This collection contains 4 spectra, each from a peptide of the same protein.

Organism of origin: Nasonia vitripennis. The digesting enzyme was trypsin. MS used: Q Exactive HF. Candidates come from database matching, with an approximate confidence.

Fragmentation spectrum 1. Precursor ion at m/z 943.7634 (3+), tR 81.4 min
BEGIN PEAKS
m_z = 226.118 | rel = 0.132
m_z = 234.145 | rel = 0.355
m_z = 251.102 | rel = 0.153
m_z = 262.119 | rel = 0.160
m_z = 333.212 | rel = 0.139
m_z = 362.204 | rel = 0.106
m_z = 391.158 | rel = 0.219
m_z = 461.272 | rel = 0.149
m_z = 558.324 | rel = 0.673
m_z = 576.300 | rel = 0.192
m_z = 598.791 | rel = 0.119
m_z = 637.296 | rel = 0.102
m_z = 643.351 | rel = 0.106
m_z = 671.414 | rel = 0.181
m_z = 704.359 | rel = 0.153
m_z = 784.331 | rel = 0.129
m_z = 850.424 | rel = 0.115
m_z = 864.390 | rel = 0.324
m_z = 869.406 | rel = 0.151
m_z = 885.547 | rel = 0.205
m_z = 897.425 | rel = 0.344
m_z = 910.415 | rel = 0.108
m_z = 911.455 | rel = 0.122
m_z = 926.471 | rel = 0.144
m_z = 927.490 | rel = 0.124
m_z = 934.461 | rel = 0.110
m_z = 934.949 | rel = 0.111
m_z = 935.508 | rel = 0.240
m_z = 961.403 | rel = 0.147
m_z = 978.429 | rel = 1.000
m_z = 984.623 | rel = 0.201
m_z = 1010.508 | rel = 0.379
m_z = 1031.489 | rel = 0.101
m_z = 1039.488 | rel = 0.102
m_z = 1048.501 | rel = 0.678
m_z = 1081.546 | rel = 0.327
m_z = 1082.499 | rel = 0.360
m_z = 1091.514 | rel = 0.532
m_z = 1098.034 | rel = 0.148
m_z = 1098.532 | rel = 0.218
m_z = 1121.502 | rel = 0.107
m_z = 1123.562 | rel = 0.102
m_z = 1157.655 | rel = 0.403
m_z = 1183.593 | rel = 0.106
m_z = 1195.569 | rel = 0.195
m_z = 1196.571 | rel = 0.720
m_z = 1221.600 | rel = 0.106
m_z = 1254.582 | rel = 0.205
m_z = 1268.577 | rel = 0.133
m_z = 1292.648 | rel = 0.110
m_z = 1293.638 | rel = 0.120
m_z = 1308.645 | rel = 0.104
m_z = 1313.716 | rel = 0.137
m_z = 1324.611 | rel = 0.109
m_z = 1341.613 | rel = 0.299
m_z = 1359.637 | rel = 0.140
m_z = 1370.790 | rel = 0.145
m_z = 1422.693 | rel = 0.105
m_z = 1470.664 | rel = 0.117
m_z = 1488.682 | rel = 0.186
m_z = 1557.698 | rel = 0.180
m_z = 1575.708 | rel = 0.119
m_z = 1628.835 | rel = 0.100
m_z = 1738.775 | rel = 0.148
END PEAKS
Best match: WDRYYLLADYESYINC[Carbamidomethyl]QDQVSK
Chance of being right: 0.99
Fragment assignments:
- 234.145: y2
- 251.102: SY internal
- 333.212: y3
- 461.272: y4
- 576.300: y5
- 598.791: b9++
- 704.359: y6
- 864.390: y7
- 897.425: b6
- 961.403: y8-NH3
- 978.429: y8
- 1010.508: b7
- 1081.546: b8
- 1091.514: y9
- 1196.571: b9
- 1254.582: y10
- 1341.613: y11
- 1359.637: b10
- 1470.664: y12
- 1488.682: b11
- 1557.698: b12-H2O
- 1575.708: b12
- 1738.775: b13

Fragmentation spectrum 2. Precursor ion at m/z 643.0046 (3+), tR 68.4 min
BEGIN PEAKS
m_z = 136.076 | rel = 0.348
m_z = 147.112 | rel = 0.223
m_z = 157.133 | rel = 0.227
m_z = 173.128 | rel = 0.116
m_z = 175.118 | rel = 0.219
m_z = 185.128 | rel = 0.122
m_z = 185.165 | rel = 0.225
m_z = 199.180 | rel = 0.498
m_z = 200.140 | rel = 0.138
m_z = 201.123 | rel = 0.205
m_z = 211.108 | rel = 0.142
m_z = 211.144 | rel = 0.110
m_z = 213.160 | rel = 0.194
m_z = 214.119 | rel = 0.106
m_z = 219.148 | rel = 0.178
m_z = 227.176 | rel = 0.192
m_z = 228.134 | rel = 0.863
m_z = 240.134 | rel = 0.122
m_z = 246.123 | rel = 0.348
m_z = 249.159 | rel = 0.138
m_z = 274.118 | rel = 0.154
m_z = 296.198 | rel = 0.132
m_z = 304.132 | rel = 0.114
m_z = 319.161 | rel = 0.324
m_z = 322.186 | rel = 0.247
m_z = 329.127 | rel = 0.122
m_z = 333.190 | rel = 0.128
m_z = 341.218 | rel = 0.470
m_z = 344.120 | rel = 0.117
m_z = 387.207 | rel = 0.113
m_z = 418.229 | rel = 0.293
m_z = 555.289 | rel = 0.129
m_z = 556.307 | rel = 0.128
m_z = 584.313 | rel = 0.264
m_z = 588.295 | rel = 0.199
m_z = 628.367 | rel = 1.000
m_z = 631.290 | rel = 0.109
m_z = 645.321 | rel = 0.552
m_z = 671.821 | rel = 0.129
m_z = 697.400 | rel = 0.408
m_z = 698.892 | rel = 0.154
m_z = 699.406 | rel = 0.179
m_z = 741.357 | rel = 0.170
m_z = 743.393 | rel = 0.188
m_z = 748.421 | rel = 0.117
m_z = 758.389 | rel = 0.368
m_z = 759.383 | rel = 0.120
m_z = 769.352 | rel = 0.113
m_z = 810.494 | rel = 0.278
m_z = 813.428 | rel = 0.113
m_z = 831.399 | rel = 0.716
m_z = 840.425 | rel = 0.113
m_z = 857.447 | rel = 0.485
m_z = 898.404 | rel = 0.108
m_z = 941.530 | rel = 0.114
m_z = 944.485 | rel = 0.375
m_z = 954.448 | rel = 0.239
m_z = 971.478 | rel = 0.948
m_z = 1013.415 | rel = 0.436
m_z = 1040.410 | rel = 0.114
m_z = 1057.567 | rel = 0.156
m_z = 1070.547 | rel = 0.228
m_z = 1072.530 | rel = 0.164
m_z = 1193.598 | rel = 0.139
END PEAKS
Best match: LIC[Carbamidomethyl]SVANVVNNDPIVGDK
Chance of being right: 0.99
Fragment assignments:
- 147.112: y1
- 199.180: a2
- 227.176: b2
- 319.161: y3
- 344.120: NND internal
- 387.207: b3
- 418.229: y4
- 555.289: b5-H2O
- 628.367: y6
- 741.357: b7-NH3
- 743.393: y7
- 758.389: b7
- 840.425: b8-NH3
- 857.447: b8
- 954.448: y9-NH3
- 971.478: y9
- 1070.547: b10

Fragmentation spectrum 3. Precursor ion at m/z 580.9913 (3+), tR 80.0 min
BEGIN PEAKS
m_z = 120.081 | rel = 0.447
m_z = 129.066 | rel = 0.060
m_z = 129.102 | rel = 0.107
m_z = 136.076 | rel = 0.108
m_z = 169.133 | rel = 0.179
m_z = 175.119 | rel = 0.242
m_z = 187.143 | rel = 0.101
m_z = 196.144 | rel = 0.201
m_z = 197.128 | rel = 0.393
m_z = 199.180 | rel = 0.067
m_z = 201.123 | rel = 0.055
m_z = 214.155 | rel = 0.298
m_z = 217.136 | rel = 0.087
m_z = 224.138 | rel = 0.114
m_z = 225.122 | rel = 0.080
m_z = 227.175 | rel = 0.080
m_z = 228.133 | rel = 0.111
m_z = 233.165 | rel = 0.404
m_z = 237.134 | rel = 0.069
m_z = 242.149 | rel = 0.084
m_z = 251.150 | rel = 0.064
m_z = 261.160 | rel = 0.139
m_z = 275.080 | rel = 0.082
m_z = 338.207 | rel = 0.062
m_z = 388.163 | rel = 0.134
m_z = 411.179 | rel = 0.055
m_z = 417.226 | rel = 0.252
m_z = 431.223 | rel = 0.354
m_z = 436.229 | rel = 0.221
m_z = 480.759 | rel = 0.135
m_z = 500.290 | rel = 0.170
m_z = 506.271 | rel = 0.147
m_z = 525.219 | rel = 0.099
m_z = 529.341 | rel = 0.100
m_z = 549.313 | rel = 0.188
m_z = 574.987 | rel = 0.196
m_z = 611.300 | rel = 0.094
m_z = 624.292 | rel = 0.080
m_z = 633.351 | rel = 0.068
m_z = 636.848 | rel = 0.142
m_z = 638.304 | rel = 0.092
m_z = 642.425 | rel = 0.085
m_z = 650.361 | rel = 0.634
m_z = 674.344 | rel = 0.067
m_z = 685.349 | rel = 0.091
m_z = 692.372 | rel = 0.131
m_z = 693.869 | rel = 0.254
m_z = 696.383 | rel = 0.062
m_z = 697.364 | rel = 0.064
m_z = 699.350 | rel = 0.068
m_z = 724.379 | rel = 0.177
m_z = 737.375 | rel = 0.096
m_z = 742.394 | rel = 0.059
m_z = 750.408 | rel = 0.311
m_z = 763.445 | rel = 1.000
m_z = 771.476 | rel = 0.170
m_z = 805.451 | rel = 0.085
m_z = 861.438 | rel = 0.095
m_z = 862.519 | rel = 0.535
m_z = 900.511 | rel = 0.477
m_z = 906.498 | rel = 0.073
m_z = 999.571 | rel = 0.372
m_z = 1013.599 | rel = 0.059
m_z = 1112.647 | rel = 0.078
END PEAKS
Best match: QLLNC[Carbamidomethyl]LHVITLFNR
Chance of being right: 0.99
Fragment assignments:
- 120.081: imm F
- 175.119: y1
- 199.180: LL-CO internal
- 214.155: a2
- 224.138: b2-H2O
- 225.122: b2-NH3
- 227.175: LL internal
- 228.133: LN internal
- 233.165: LF-CO internal
- 237.134: HV internal
- 242.149: b2
- 251.150: LH internal
- 261.160: LF internal
- 275.080: NC[Carbamidomethyl] internal
- 338.207: b3-NH3
- 388.163: LNC[Carbamidomethyl] internal
- 411.179: C[Carbamidomethyl]LH internal
- 431.223: b7-H2O++
- 436.229: y3
- 480.759: b8-H2O++
- 500.290: y8++
- 525.219: NC[Carbamidomethyl]LH internal
- 549.313: y4
- 574.987: parent-H2O+++
- 611.300: b5-H2O
- 636.848: y10++
- 650.361: y5
- 685.349: y11-NH3++
- 693.869: y11++
- 724.379: b6-H2O
- 742.394: b6
- 750.408: y12++
- 763.445: y6
- 861.438: b7-H2O
- 862.519: y7
- 999.571: y8
- 1112.647: y9

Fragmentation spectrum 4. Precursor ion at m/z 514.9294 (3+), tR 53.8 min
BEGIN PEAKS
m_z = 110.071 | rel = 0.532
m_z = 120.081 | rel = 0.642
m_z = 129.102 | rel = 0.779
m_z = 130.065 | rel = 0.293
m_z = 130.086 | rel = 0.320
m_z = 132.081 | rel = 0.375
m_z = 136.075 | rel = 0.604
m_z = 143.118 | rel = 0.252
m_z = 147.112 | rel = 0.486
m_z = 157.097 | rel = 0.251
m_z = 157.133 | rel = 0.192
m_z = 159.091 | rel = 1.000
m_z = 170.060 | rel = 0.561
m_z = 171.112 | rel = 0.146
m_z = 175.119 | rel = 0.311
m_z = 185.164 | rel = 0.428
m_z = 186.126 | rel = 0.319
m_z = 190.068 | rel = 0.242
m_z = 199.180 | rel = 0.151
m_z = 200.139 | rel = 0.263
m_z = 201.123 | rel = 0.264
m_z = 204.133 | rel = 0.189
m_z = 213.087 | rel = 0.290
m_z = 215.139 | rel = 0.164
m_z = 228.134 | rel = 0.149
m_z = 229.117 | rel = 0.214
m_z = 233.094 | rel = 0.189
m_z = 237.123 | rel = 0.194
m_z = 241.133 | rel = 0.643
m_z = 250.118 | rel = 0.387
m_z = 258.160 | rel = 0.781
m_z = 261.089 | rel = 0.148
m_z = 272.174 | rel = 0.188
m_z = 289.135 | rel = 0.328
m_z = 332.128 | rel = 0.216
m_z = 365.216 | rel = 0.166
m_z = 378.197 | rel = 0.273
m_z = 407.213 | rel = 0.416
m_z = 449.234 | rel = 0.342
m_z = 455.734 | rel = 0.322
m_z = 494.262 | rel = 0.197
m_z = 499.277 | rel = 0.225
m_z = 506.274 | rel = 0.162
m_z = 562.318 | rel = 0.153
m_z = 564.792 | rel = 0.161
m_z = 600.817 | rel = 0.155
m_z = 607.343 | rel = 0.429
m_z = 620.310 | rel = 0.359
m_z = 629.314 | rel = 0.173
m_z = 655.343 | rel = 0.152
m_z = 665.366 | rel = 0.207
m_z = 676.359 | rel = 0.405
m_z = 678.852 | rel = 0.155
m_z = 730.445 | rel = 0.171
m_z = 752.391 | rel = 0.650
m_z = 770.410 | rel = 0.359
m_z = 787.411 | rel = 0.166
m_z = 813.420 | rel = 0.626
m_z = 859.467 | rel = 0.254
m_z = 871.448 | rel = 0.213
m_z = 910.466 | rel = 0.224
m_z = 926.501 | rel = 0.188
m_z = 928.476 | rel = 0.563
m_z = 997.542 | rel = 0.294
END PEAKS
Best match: WVEMAIHNIASSGK
Chance of being right: 0.99
Fragment assignments:
- 110.071: imm H
- 129.102: y1-H2O
- 130.086: y1-NH3
- 147.112: y1
- 159.091: imm W
- 204.133: y2
- 258.160: a2
- 332.128: EMA internal
- 378.197: y4
- 407.213: y8++
- 449.234: y5
- 499.277: y10++
- 562.318: y6
- 564.792: y11++
- 620.310: y12-H2O++
- 629.314: y12++
- 676.359: y7
- 678.852: y13++
- 813.420: y8
- 926.501: y9
- 997.542: y10
Likely also present: VGTYLEFAK, 2+, precursor 514.28. Ions: b2 157.097, y3 365.216, y4 494.262, y5 607.343, y6 770.410, y7 871.448, y8 928.476

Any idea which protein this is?
Alpha-1,4 glucan phosphorylase (100117812, A0A7M7H8P1).

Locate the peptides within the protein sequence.
QLLNCLHVITLFNR (577-590), LICSVANVVNNDPIVGDK (623-640), WDRYYLLADYESYINCQDQVSK (769-790), WVEMAIHNIASSGK (798-811).

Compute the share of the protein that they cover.
Covered: 68 of 844 residues = 8%.